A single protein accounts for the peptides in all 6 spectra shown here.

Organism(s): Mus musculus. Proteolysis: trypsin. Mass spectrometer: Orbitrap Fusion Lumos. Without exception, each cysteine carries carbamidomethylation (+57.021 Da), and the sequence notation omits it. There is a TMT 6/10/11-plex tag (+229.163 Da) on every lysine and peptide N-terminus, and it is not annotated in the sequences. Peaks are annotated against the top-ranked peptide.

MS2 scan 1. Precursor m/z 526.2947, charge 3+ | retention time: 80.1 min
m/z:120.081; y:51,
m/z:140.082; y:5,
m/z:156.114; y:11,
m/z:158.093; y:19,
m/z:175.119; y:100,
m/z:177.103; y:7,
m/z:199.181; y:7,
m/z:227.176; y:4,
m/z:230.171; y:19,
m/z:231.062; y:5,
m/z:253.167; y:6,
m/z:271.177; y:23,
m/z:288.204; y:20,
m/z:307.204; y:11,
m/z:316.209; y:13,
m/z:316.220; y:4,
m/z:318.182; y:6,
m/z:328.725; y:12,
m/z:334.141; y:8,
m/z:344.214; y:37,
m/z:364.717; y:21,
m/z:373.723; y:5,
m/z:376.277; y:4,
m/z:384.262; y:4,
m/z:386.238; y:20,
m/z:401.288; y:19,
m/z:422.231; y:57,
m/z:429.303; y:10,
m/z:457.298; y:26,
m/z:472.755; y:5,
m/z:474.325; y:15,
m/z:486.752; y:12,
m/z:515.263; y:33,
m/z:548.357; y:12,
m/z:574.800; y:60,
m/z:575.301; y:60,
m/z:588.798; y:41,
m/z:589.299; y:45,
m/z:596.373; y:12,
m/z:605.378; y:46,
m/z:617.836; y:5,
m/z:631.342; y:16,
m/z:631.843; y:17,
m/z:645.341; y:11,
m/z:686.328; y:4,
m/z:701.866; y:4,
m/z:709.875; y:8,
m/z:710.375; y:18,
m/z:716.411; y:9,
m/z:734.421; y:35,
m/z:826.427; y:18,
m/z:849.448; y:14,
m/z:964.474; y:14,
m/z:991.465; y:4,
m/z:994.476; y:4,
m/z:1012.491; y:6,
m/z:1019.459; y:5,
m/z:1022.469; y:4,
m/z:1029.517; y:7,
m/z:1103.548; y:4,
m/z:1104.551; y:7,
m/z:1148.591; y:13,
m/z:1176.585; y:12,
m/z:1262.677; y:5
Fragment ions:
- 175.12: y1 +R
- 288.20: y2 +I
- 401.29: y3 +I
- 548.36: y4 +F
- 605.38: y5 +G
- 734.42: y6 +E
- 849.45: y7 +D
- 964.47: y8 +D
- 344.21: b1 +N
- 457.30: b2 +L
- 307.20: b3^2 +R
- 364.72: b4^2 +D
- 422.23: b5^2 +D
- 486.75: b6^2 +E
- 1029.52: b7 +G
- 515.26: b7^2
- 1176.59: b8 +F
- 588.80: b8^2
- 645.34: b9^2 +I
- 158.09: y1-NH3
- 271.18: y2-NH3
- 384.26: y3-NH3
- 716.41: y6-H2O
- 1103.55: y9-NH3
- 596.37: b3-NH3
- 826.43: b5-NH3
- 1012.49: b7-NH3
- 316.22: a1
- 429.30: a2
- 1148.59: a8
- 199.18: internal-II-CO
- 227.18: internal-II
- 231.06: internal-DD
- 318.18: internal-GFI
- 334.14: internal-EGF
- 120.08: immonium F
- 230.17: intact tag
- 589.30: b8^2 isotope
Sequence: NLRDDEGFIIR (very strong)

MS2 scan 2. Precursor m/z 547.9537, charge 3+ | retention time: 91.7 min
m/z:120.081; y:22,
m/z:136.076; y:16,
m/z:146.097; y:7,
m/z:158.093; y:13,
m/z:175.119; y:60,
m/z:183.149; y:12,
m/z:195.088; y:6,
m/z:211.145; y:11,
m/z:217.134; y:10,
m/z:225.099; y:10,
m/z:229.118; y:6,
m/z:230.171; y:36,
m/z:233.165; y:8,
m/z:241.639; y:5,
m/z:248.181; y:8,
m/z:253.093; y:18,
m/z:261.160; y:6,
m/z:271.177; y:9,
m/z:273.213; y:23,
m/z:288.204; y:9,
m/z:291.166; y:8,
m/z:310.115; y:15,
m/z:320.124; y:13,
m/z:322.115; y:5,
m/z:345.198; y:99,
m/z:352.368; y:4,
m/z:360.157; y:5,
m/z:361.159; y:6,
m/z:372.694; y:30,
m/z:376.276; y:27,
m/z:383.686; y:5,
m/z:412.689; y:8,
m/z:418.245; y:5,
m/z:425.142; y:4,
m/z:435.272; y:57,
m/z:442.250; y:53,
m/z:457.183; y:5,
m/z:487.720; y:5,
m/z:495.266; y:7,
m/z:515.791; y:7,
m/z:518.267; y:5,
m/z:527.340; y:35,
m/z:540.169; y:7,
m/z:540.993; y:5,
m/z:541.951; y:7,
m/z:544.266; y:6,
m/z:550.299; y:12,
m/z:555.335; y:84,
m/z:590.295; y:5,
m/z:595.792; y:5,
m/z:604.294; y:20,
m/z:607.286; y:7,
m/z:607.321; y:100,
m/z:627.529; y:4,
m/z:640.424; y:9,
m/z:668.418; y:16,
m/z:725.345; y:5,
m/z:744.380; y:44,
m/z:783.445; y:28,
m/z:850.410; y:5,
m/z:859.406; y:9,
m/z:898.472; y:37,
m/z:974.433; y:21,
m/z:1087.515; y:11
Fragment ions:
- 175.12: y1 +R
- 288.20: y2 +I
- 435.27: y3 +F
- 550.30: y4 +D
- 607.32: y5 +G
- 744.38: y6 +H
- 372.69: y6^2
- 859.41: y7 +D
- 974.43: y8 +D
- 487.72: y8^2
- 1087.52: y9 +L
- 544.27: y9^2
- 345.20: b1 +D
- 442.25: b2 +P
- 555.34: b3 +L
- 668.42: b4 +L
- 783.45: b5 +D
- 898.47: b6 +D
- 518.27: b7^2 +H
- 604.29: b9^2 +GD
- 158.09: y1-NH3
- 271.18: y2-NH3
- 418.25: y3-NH3
- 590.30: y5-NH3
- 527.34: a3
- 640.42: a4
- 541.95: parent-H2O^3
- 183.15: internal-PL-CO
- 195.09: internal-HG
- 211.15: internal-PL
- 225.10: internal-DH-CO
- 229.12: internal-LD
- 233.17: internal-FI-CO
- 253.09: internal-DH
- 261.16: internal-FI
- 310.12: internal-DHG
- 320.12: internal-GDF
- 425.14: internal-DDHG
- 457.18: internal-HGDF
- 120.08: immonium F
- 230.17: intact tag
Sequence: DPLLDDHGDFIR (very strong)

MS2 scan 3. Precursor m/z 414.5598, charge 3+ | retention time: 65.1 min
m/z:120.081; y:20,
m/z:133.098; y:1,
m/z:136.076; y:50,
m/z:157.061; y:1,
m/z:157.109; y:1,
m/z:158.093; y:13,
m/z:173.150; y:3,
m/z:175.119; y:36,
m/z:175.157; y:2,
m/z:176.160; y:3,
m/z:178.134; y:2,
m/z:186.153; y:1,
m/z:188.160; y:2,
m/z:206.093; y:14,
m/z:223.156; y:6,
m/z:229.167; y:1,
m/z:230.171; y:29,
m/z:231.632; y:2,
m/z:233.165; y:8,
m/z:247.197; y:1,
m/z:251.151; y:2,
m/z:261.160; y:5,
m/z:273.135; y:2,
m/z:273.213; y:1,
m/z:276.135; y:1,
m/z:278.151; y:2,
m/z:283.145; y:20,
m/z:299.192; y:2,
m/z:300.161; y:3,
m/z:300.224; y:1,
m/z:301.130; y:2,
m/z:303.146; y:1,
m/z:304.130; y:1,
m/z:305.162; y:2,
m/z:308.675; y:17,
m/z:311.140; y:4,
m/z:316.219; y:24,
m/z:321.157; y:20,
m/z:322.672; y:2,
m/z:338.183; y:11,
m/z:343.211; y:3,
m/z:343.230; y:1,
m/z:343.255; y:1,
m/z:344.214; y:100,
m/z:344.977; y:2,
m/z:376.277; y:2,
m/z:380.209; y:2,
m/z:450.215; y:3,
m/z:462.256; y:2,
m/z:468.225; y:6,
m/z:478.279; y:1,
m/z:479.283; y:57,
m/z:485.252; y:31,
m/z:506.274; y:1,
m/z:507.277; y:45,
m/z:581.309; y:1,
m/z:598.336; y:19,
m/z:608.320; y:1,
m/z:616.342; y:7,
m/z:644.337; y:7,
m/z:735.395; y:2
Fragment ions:
- 175.12: y1 +R
- 338.18: y2 +Y
- 485.25: y3 +F
- 598.34: y4 +I
- 735.40: y5 +H
- 344.21: b1 +N
- 507.28: b2 +Y
- 644.34: b3 +H
- 322.67: b3^2
- 157.11: y1-H2O
- 158.09: y1-NH3
- 321.16: y2-NH3
- 468.23: y3-NH3
- 581.31: y4-NH3
- 316.22: a1
- 479.28: a2
- 616.34: a3
- 223.16: internal-HI-CO
- 233.17: internal-IF-CO
- 251.15: internal-HI
- 261.16: internal-IF
- 273.14: internal-YH-CO
- 283.15: internal-FY-CO
- 301.13: internal-YH
- 311.14: internal-FY
- 120.08: immonium F
- 136.08: immonium Y
- 230.17: intact tag
Sequence: NYHIFYR (very strong)

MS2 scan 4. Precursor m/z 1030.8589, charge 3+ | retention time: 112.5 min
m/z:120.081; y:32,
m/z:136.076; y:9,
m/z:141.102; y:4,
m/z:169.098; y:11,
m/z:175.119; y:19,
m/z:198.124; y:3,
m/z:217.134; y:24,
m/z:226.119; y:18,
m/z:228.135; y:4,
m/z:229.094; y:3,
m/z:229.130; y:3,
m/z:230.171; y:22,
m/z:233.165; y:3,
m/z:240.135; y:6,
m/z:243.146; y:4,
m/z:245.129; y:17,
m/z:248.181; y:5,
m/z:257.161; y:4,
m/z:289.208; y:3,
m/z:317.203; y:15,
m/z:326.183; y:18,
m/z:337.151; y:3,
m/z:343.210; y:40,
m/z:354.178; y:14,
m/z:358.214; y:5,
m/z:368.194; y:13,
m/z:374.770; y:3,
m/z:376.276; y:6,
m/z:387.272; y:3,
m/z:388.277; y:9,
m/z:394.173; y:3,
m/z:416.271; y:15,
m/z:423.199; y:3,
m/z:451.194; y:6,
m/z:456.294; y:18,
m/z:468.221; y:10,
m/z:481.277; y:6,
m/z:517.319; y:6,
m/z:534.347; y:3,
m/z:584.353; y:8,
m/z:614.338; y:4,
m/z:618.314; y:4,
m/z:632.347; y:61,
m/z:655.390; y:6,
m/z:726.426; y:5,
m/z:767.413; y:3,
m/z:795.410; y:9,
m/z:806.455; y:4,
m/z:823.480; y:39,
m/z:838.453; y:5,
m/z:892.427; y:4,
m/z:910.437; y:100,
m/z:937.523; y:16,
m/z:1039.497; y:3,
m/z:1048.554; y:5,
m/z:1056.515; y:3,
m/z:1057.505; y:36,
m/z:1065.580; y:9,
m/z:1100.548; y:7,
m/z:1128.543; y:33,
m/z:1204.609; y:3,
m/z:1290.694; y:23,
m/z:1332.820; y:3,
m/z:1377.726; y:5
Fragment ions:
- 175.12: y1 +R
- 343.21: y3 +PA
- 456.29: y4 +L
- 584.35: y5 +Q
- 655.39: y6 +A
- 726.43: y7 +A
- 823.48: y8 +P
- 937.52: y9 +N
- 1065.58: y10 +Q
- 1290.69: y12 +PQ
- 1377.73: y13 +S
- 317.20: b1 +S
- 416.27: b2 +V
- 517.32: b3 +T
- 632.35: b4 +D
- 795.41: b5 +Y
- 910.44: b6 +D
- 1057.51: b7 +F
- 1128.54: b8 +A
- 229.13: y2-NH3
- 326.18: y3-NH3
- 806.46: y8-NH3
- 1048.55: y10-NH3
- 614.34: b4-H2O
- 892.43: b6-H2O
- 1039.50: b7-H2O
- 289.21: a1
- 388.28: a2
- 767.41: a5
- 1100.55: a8
- 141.10: internal-AP-CO
- 169.10: internal-AP
- 198.12: internal-PQ-CO
- 217.13: internal-PF-CO
- 226.12: internal-PQ
- 228.14: internal-LN
- 229.09: internal-NN
- 240.14: internal-PAA
- 245.13: internal-PF
- 354.18: internal-PQQ
- 358.21: internal-PFL
- 368.19: internal-PAAQ
- 468.22: internal-PQQN
- 481.28: internal-PAAQL
- 120.08: immonium F
- 136.08: immonium Y
- 230.17: intact tag
Sequence: SVTDYDFAPFLNNSPQQNPAAQLPAR (very strong)

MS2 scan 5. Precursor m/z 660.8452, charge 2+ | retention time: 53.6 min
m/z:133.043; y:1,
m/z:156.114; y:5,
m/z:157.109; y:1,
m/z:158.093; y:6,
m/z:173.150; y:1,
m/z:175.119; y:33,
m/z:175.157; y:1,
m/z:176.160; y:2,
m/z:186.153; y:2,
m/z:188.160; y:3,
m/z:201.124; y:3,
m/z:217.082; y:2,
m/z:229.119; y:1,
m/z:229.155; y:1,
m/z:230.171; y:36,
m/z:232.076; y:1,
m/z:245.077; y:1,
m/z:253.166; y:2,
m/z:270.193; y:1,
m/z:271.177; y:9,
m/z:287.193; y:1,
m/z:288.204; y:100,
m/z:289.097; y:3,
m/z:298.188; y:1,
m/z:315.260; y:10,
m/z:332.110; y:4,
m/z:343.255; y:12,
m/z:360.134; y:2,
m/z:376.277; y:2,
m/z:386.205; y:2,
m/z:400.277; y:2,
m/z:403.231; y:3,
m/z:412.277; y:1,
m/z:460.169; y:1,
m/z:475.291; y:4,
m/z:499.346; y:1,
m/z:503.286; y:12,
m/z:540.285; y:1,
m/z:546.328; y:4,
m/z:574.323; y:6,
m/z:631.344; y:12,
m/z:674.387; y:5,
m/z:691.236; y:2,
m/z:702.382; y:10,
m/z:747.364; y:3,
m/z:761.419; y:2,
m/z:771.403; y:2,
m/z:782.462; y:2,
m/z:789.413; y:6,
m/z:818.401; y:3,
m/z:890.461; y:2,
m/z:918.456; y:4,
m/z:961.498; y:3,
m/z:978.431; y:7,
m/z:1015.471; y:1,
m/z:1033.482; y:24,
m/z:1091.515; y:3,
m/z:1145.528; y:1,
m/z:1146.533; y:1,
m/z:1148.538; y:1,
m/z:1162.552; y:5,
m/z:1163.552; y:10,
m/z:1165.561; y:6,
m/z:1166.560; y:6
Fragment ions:
- 175.12: y1 +R
- 288.20: y2 +I
- 403.23: y3 +D
- 747.36: y7
- 818.40: y8 +A
- 978.43: y9 +C
- 343.26: b1 +L
- 503.29: b2 +C
- 574.32: b3 +A
- 631.34: b4 +G
- 702.38: b5 +A
- 789.41: b6 +S
- 918.46: b7 +E
- 1033.48: b8 +D
- 157.11: y1-H2O
- 158.09: y1-NH3
- 270.19: y2-H2O
- 271.18: y2-NH3
- 386.21: y3-NH3
- 771.40: b6-H2O
- 1015.47: b8-H2O
- 315.26: a1
- 475.29: a2
- 546.33: a3
- 674.39: a5
- 761.42: a6
- 890.46: a7
- 201.12: internal-DI-CO
- 217.08: internal-SE
- 229.12: internal-DI
- 232.08: internal-CA
- 245.08: internal-ED
- 289.10: internal-CAG
- 332.11: internal-SED
- 360.13: internal-CAGA
- 133.04: immonium C(cam)
- 230.17: intact tag
Sequence: LCAGASEDIR (very strong)

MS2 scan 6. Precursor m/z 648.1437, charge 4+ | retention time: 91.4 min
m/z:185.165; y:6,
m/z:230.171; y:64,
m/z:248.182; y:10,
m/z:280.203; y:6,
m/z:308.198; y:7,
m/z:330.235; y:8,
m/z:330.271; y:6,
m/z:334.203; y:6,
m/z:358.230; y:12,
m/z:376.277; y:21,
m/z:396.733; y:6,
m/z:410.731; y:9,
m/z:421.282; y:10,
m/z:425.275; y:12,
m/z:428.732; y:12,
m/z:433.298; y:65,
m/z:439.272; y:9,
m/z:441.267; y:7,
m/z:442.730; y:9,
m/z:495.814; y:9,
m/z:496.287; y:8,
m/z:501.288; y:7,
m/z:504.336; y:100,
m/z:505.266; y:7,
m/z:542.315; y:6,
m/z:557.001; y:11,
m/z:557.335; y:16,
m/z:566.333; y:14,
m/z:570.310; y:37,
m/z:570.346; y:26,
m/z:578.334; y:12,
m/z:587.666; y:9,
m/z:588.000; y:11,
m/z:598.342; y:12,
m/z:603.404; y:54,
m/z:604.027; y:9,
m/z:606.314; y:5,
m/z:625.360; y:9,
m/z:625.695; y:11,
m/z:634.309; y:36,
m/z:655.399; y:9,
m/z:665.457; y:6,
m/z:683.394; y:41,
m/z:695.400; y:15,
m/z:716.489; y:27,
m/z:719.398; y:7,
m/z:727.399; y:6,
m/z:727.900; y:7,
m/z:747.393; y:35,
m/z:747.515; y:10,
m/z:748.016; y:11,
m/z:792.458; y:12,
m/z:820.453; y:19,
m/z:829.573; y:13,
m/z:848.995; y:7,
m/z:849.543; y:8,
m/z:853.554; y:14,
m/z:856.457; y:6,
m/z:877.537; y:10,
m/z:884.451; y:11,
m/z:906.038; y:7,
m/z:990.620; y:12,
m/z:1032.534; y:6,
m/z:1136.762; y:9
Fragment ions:
- 376.28: y1 +K
- 433.30: y2 +G
- 504.34: y3 +A
- 603.40: y4 +V
- 716.49: y5 +L
- 829.57: y6 +L
- 1136.76: y9 +PPI
- 747.52: y10^2 +K
- 853.55: y12^2 +PD
- 358.23: b1 +Q
- 505.27: b2 +M[Oxidation]
- 634.31: b3 +E
- 747.39: b4 +L
- 884.45: b5 +H
- 442.73: b5^2
- 727.40: b8^2 +PDK
- 587.67: b11^3 +PPI
- 625.36: b12^3 +L
- 441.27: b2-CH4SO
- 570.31: b3-CH4SO
- 683.39: b4-CH4SO
- 820.45: b5-CH4SO
- 1032.53: b7-CH4SO
- 330.24: a1
- 606.31: a3
- 719.40: a4
- 856.46: a5
- 308.20: internal-PPI
- 421.28: internal-PPIL
- 570.35: internal-PDK
- 665.46: internal-KPPI
- 877.54: internal-PDKPPI
- 230.17: intact tag
- 588.00: b11^3 isotope
- 625.70: b12^3 isotope
- 727.90: b8^2 isotope
- 748.02: y10^2 isotope
Sequence: QM[Oxidation]ELHPDKPPILLVAGK (very strong)

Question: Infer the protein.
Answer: Unconventional myosin-VI (Myo6, Q64331).

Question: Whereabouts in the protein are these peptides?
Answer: NYHIFYR (244-250), LCAGASEDIR (251-260), DPLLDDHGDFIR (308-319), NLRDDEGFIIR (570-580), SVTDYDFAPFLNNSPQQNPAAQLPAR (1110-1135), QMELHPDKPPILLVAGK (1182-1198).

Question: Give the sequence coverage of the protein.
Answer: covered=83; length=1262 residues; coverage=7%